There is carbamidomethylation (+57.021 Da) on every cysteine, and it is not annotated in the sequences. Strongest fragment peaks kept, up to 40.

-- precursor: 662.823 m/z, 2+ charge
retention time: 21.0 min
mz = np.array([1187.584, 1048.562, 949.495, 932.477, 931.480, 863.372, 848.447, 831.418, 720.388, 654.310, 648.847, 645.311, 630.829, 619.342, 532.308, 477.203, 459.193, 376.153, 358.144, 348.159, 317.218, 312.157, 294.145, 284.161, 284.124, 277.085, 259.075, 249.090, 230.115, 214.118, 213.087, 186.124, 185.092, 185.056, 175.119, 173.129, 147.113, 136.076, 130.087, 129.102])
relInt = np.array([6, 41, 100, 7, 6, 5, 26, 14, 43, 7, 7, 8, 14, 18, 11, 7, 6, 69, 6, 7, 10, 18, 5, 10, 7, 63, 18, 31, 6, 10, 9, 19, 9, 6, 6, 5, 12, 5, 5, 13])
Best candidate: M[+15.9949]Q[+0.9840]VTQTSSQGLK (confidence 0.99)
Explained intensity: 84%; Bonds covered: 8 of 11; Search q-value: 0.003; From protein: Trigger factor (tig, A0A3G8M2I2); Neutral mass: 1323.631 Da; Order not shown by the fragments: M1-Q2, S8-Q9, G10-L11
Peak labels: 129.10 = y1-H2O, 130.09 = y1-NH3, 147.11 = y1, 213.09 = b2-CH4SO, 230.12 = internal-TQ, 249.09 = a2, 259.08 = b2-H2O, 277.09 = b2, 312.16 = b3-CH4SO, 317.22 = y3, 348.16 = a3, 358.14 = b3-H2O, 376.15 = b3, 459.19 = b4-H2O, 477.20 = b4, 532.31 = y5, 619.34 = y6, 630.83 = parent-CH4SO^2, 654.31 = parent-NH3^2, 720.39 = y7, 831.42 = y8-NH3, 848.45 = y8, 931.48 = y9-H2O, 932.48 = y9-H2O iso1, 949.50 = y9, 1048.56 = y10

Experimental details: Material from Methylocystis hydrogenophila was analysed. Conditions of this sample: strain: SC2; material: cells. The digesting enzyme was trypsin. The instrument was Q Exactive.